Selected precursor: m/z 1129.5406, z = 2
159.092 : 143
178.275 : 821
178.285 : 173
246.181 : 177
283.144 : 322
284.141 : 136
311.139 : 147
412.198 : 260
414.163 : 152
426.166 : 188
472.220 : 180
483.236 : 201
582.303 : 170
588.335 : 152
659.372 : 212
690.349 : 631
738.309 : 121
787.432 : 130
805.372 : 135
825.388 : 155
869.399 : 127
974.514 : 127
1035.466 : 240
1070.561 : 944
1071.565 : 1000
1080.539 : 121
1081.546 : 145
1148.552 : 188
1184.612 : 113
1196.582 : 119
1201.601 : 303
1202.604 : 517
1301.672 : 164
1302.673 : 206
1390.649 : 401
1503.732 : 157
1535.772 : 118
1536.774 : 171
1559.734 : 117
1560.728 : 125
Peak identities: none made
Sequences that fit: unidentified
Measured neutral mass: 2257.067 Da

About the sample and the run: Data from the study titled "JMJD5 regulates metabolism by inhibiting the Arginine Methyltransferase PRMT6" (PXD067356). The study's record names Homo sapiens and Mus musculus. Conditions of this sample: genotype: JMJD5 catalytically dead mutant. Proteolysis was carried out with trypsin. The mass spectrometer used was Orbitrap Fusion Lumos, with HCD as the fragmentation method.